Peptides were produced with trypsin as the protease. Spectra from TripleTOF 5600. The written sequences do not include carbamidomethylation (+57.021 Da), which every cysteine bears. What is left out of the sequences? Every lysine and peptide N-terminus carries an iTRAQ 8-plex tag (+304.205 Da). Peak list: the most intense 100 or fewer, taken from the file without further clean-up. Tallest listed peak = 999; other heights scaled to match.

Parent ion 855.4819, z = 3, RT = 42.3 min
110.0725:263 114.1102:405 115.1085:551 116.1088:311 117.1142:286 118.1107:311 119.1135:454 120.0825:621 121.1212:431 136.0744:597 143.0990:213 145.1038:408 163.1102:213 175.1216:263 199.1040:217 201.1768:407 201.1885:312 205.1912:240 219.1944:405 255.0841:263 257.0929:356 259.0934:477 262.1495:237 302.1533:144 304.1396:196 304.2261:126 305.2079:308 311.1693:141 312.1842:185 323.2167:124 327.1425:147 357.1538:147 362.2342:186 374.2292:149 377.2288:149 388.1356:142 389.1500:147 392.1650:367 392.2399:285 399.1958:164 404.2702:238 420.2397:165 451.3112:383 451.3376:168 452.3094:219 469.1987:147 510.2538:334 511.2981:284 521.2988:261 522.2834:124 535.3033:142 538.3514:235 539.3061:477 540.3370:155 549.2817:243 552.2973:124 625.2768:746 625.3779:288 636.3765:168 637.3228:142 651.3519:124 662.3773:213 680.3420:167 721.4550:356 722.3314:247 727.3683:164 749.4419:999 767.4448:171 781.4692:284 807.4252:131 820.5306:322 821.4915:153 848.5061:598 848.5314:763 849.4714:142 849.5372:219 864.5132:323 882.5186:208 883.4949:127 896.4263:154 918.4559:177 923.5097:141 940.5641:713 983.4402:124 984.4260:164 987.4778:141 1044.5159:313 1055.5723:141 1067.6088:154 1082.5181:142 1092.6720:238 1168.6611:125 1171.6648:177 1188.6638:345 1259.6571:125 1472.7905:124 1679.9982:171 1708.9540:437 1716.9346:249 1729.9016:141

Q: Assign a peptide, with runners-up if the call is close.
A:
1) SFPLVPPSLDDPITGVSSK - 0.99

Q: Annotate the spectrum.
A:
114.1102 reporter ion
115.1085 reporter ion
116.1088 reporter ion
117.1142 reporter ion
118.1107 reporter ion
119.1135 reporter ion
121.1212 reporter ion
392.2399 b1
451.3112 y1
510.2538 int PPSLD
521.2988 b2-H2O
538.3514 y2
539.3061 b2
625.2768 int PPSLDD
625.3779 y3
636.3765 b3
721.4550 a4
749.4419 b4
781.4692 y5
848.5061 b5
849.4714 p-H2O^3+
864.5132 y6-H2O
882.5186 y6
1092.6720 y8
1472.7905 b11
1716.9346 y14

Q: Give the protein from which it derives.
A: 2-hydroxyisoflavanone dehydratase (DS421_19g674250, A0A6B9VER0), residues 30 to 48.